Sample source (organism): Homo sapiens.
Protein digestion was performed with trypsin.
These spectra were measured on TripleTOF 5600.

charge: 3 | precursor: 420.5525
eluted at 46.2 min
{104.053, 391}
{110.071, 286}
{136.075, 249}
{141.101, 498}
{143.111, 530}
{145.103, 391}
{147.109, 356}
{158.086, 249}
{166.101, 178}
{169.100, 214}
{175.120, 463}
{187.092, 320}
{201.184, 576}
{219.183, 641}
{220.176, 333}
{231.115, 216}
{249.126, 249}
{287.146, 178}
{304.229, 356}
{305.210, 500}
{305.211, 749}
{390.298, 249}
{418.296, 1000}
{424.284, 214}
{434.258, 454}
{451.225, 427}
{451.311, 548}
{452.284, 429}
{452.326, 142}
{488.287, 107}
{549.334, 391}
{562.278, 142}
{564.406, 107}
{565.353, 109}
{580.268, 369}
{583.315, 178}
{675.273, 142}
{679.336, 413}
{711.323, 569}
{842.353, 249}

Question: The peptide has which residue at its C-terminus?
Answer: Arginine (R)

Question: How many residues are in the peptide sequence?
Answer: A total of 7 residues.

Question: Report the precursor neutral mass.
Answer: 1258.636 Da, obtained as 3 × (m/z − 1.00728).

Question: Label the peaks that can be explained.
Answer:
418.30,b1
305.21,tag ion
711.32,y5
175.12,y1
451.23,y3
104.05,Imm-M
549.33,b2
580.27,y4
390.30,a1
842.35,y6

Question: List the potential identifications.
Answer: (+304.21)-IMMEFER (prob. 0.98)

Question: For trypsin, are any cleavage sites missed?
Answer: None.

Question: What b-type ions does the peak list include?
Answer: b1 and b2.

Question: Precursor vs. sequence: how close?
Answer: From the calculated m/z, 420.5525, an error of 0.0 ppm follows.